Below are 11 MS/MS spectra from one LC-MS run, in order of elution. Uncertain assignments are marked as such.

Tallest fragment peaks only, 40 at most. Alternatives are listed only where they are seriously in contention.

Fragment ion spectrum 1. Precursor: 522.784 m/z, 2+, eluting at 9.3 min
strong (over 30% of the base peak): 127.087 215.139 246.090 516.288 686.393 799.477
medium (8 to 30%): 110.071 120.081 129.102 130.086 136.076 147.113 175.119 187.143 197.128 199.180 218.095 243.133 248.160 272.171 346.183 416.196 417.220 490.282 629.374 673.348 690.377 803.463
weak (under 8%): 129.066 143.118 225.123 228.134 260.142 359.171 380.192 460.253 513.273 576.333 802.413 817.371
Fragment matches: {"y1 +R": 175.119, "y4 +GGG": 346.183, "y5 +A": 417.220, "y6 +V": 516.288, "y7 +I": 629.374, "y8 +G": 686.393, "y9 +I": 799.477, "b2 +(+43.01)-AM": 246.090, "b3 +I": 359.171, "b4 +G": 416.196, "a2": 218.095, "internal-AG": 129.066, "internal-VAG": 228.134}
Top candidate: (+43.01)-AMIGIVAGGGR (probable, 85%) or another sequence or form (outside chance, 15%)
Modified residues: carbamylation on the N-terminus
Molecular formula: C43H77N15O13S
Theoretical neutral mass: 1043.5546 Da
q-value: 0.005
Neutral mass: 1043.553 Da

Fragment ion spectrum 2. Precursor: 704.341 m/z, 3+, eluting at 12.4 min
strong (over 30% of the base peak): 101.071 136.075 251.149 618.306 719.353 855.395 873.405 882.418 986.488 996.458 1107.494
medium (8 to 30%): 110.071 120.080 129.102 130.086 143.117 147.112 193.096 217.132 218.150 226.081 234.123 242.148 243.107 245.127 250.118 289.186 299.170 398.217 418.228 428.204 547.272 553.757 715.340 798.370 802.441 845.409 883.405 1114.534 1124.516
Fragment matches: {"y1 +K": 147.112, "y2 +A": 218.150, "y3 +A": 289.186, "y4 +E": 418.228, "y5 +E": 547.272, "y6 +A": 618.306, "y7 +T": 719.353, "y8 +Y": 882.418, "y9 +N": 996.458, "y10 +Q": 1124.516, "b2 +LH": 251.149, "b3 +F": 398.217, "b6 +TSE": 715.340, "b8 +TG": 873.405, "b9 +I": 986.488, "y1-H2O": 129.102, "y1-NH3": 130.086, "y10-NH3": 1107.494, "y10-H2O++": 553.757, "b7-H2O": 798.370, "b8-H2O": 855.395, "b8-H2O++": 428.204, "a8": 845.409, "internal-IQ": 242.148, "internal-QN": 243.107, "internal-GIQ": 299.170, "imm(Q)": 101.071, "imm(H)": 110.071, "imm(F)": 120.080, "imm(Y)": 136.075}
Top candidate: LHFTSETGIQNYTAEEAAK at M+1 (secure, 99%)
Modified residues: none
Molecular formula: C92H140N24O33
Theoretical neutral mass: 2109.0015 Da
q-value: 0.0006
Neutral mass: 2110.001 Da (M+1 peak)

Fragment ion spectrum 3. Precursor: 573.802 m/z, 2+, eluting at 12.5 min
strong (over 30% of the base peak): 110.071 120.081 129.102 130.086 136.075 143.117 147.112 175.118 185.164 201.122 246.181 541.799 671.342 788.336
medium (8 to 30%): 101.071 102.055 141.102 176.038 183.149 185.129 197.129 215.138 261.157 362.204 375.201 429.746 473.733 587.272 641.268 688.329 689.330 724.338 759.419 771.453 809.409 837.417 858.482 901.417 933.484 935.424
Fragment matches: {"y1 +K": 147.112, "y2 +V": 246.181, "y6": 771.453, "y7 +S": 858.482, "y7++": 429.746, "b1 +(+27.99)-M(+15.99)": 176.038, "b5": 641.268, "b6 +F": 788.336, "b7 +L": 901.417, "y1-H2O": 129.102, "y1-NH3": 130.086, "b6-CH4SO": 724.338, "p-CH4SO++": 541.799, "internal-LS": 201.122, "imm(Q)": 101.071, "imm(H)": 110.071, "imm(F)": 120.081}
Top candidate: (+27.99)-M(+15.99)LSHQFLVK (probable, 90%)
Modified residues: formylation on the N-terminus and oxidation on M1
Molecular formula: C52H83N13O14S
Theoretical neutral mass: 1145.5903 Da
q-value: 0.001
Neutral mass: 1145.589 Da

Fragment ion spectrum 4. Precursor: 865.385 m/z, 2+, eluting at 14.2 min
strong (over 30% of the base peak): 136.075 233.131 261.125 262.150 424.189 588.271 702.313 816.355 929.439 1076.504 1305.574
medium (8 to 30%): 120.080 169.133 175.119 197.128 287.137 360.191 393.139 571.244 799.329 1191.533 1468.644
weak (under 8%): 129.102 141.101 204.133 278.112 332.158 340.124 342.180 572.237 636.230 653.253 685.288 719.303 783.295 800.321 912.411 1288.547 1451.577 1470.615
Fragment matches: {"y1 +R": 175.119, "y2 +S": 262.150, "y5 +PND": 588.271, "y6 +N": 702.313, "y7 +N": 816.355, "y8 +L": 929.439, "y9 +F": 1076.504, "y10 +D": 1191.533, "y11 +N": 1305.574, "y12 +Y": 1468.644, "b2 +M(+15.99)L": 261.125, "b3 +Y": 424.189, "b5 +ND": 653.253, "b6 +F": 800.321, "y5-NH3": 571.244, "y6-NH3": 685.288, "y7-NH3": 799.329, "y8-NH3": 912.411, "y11-NH3": 1288.547, "b2-CH4SO": 197.128, "b3-CH4SO": 360.191, "b5-NH3": 636.230, "b6-NH3": 783.295, "a2": 233.131, "internal-YN": 278.112, "internal-YND": 393.139, "imm(F)": 120.080, "imm(Y)": 136.075}
Top candidate: M(+15.99)LYNDFLNNPNDSR at M+1 (secure, 99%)
Modified residues: oxidation on M1
Molecular formula: C73H109N21O26S
Theoretical neutral mass: 1727.7573 Da
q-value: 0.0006
Neutral mass: 1728.755 Da (M+1 peak)

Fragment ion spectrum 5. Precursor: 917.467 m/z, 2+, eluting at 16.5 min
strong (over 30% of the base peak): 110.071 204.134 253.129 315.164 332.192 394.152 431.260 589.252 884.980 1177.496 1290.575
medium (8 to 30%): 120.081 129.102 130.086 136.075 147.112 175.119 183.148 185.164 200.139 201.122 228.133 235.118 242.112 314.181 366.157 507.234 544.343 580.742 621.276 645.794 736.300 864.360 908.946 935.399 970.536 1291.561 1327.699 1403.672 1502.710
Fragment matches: {"y1 +K": 147.112, "y2 +G": 204.134, "y3 +Q": 332.192, "y4 +V": 431.260, "y5 +I": 544.343, "y12": 1327.699, "b3 +C(+39.99)IH": 394.152, "b4 +L": 507.234, "b5 +N": 621.276, "b6 +D": 736.300, "b7 +Q": 864.360, "b8 +A": 935.399, "b10 +NQ": 1177.496, "b10++": 589.252, "b11 +L": 1290.575, "b11++": 645.794, "b12 +I": 1403.672, "b13 +V": 1502.710, "y1-H2O": 129.102, "y1-NH3": 130.086, "y3-H2O": 314.181, "y3-NH3": 315.164, "b10-NH3++": 580.742, "a3": 366.157, "p-NH3++": 908.946, "internal-LN-CO": 200.139, "internal-LN": 228.133, "imm(H)": 110.071}
Top candidate: C(+39.99)IHLNDQANQLIVQGK (favoured, 70%) or another sequence or form (outside chance, 30%)
Neutral mass: 1832.919 Da

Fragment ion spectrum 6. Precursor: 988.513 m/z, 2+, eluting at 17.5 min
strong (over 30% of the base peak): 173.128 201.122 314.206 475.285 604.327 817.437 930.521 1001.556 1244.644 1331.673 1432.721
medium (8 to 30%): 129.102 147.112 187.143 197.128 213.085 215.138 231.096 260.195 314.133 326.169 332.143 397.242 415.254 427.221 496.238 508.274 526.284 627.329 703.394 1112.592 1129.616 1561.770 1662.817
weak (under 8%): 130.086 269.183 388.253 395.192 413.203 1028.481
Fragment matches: {"y1 +K": 147.112, "y2 +L": 260.195, "y3 +Q": 388.253, "y4 +S": 475.285, "y5 +E": 604.327, "y6 +V": 703.394, "y7 +N": 817.437, "y8 +L": 930.521, "y9 +A": 1001.556, "y10 +Q": 1129.616, "y11 +D": 1244.644, "y12 +S": 1331.673, "y13 +T": 1432.721, "y14 +E": 1561.770, "y15 +T": 1662.817, "b2 +SI": 201.122, "b3 +L": 314.206, "b4 +T": 415.254, "y1-H2O": 129.102, "y1-NH3": 130.086, "y10-NH3": 1112.592, "b4-H2O": 397.242, "b5-H2O": 526.284, "b6-H2O": 627.329, "b10-H2O": 1028.481, "a2": 173.128, "internal-LT-CO": 187.143, "internal-LT-H2O": 197.128, "internal-TE-H2O": 213.085, "internal-LT": 215.138, "internal-TE": 231.096, "internal-TET-H2O": 314.133, "internal-TET": 332.143}
Top candidate: SILTETSDQALNVESQLK (secure, 99%)
Modified residues: none
Molecular formula: C83H142N22O33
Theoretical neutral mass: 1975.0110 Da
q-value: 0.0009
Neutral mass: 1975.011 Da
Termini: one end was not made by the enzyme

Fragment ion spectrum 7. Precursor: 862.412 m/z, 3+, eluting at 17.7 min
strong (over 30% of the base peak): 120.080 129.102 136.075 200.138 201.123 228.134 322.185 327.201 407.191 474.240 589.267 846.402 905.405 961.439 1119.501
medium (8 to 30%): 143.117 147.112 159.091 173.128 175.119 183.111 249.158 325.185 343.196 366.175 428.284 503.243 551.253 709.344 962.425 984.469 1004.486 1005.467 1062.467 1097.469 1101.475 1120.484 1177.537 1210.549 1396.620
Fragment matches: {"y1 +R": 175.119, "y4 +GNQ": 474.240, "y5 +D": 589.267, "y8 +GSI": 846.402, "y9 +N(+0.98)": 961.439, "y10 +T": 1062.467, "y11 +G": 1119.501, "b3 +VEH": 366.175, "b7": 905.405, "b8 +V": 1004.486, "y11-H2O": 1101.475, "y11-H2O++": 551.253, "a2": 201.123, "imm(F)": 120.080, "imm(Y)": 136.075}
Top candidate: VEHVYNYVFAELGTN(+0.98)GSIDGNQR at M+2 (probable, 90%)
Modified residues: deamidation on N15
Molecular formula: C113H167N31O39
Theoretical neutral mass: 2582.2037 Da
Neutral mass: 2584.214 Da (M+2 peak)

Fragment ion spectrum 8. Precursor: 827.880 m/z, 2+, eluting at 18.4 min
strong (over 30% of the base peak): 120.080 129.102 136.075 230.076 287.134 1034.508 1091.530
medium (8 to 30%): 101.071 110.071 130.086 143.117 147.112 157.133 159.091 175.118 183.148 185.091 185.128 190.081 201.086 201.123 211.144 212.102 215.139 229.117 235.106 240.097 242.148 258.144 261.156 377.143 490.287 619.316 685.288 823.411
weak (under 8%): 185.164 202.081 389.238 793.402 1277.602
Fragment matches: {"y1 +K": 147.112, "y3 +IE": 389.238, "y4 +T": 490.287, "y7 +GFE": 823.411, "y9 +PN": 1034.508, "y10 +G": 1091.530, "y11 +W": 1277.602, "b2 +DN": 230.076, "b3 +F": 377.143, "y1-H2O": 129.102, "y1-NH3": 130.086, "y2-H2O": 258.144, "a2": 202.081, "internal-PN": 212.102, "internal-TI": 215.139, "imm(F)": 120.080, "imm(W)": 159.091}
Top candidate: DNFWGPNGFETIEK at M+1 (secure, 99%)
Modified residues: none
Molecular formula: C76H104N18O24
Theoretical neutral mass: 1652.7471 Da
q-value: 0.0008
Neutral mass: 1653.745 Da (M+1 peak)

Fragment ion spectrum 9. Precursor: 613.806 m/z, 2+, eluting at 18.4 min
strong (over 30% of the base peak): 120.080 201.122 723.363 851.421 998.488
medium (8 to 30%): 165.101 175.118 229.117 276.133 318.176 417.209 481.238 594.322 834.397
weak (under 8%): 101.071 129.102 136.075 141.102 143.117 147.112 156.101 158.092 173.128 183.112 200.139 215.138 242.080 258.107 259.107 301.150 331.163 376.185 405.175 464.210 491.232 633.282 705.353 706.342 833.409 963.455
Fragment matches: {"y1 +R": 175.118, "y2 +E(+14.02)": 318.176, "y3 +Y": 481.238, "y4 +I": 594.322, "y5 +E": 723.363, "y6 +Q": 851.421, "y7 +F": 998.488, "b2 +DI": 229.117, "b3 +F": 376.185, "b5 +QE": 633.282, "y1-NH3": 158.092, "y2-NH3": 301.150, "y3-NH3": 464.210, "y5-H2O": 705.353, "y5-NH3": 706.342, "y6-H2O": 833.409, "y6-NH3": 834.397, "y6-H2O++": 417.209, "y7-NH3++": 491.232, "a2": 201.122, "internal-QE": 258.107, "internal-FQ": 276.133, "internal-FQE": 405.175, "imm(Q)": 101.071, "imm(F)": 120.080, "imm(Y)": 136.075}
Top candidate: DIFQEIYE(+14.02)R (probable, 90%)
Modified residues: methylation on E8
Molecular formula: C56H83N13O18
Theoretical neutral mass: 1225.5979 Da
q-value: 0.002
Neutral mass: 1225.597 Da

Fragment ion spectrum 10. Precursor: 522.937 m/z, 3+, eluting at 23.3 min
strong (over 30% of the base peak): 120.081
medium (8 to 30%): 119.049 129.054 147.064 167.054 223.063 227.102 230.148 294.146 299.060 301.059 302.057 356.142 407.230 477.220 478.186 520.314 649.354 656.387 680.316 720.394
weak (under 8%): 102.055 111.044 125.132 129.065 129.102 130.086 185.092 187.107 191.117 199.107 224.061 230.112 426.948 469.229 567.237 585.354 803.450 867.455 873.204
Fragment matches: {"y2 +M(+15.99)K": 294.146, "y3 +L": 407.230, "y4 +L": 520.314, "y5 +E": 649.354, "y6 +A": 720.394, "y7 +F": 867.455, "b2 +GA": 129.065, "b3 +T": 230.112, "y1-H2O": 129.102, "y1-NH3": 130.086, "y2-CH4SO": 230.148, "y5-CH4SO": 585.354, "b6-H2O": 567.237, "b7-H2O": 680.316, "internal-TP": 199.107, "internal-PE": 227.102, "internal-PEE": 356.142, "internal-PEEI": 469.229, "imm(E)": 102.055, "imm(F)": 120.081}
Top candidate: GATPEEIFAELLM(+15.99)K at M+2 (secure, 99%)
Modified residues: oxidation on M13
Molecular formula: C70H113N15O23S
Theoretical neutral mass: 1563.7854 Da
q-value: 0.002
Neutral mass: 1565.789 Da (M+2 peak)

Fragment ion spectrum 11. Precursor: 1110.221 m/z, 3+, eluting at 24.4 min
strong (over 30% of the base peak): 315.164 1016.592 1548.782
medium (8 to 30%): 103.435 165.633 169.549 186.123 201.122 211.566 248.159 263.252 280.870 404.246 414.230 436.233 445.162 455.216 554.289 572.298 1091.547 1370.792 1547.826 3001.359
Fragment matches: {"y4": 436.233, "y10": 1016.592, "y14": 1370.792, "internal-IDPE": 455.216}
Top candidate: FTAPLSQC(+57.02)PSIDPEWNNPTGVPISAVIFGGR at M+1 (uncertain, 60%) or another sequence or form (uncertain, 40%)
Neutral mass: 3327.641 Da (M+1 peak)

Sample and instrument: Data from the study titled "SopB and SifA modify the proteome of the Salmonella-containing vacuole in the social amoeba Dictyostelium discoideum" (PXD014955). Species in the dataset: Dictyostelium discoideum and Salmonella enterica subsp. enterica serovar Typhimurium str. 14028S. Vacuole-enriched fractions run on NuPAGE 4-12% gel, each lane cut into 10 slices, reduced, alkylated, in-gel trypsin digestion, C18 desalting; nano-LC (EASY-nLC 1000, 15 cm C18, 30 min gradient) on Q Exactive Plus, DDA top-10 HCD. Recorded for this sample: fraction: gel slice 6. The enzyme used for digestion was trypsin. Method used for fragmentation: HCD.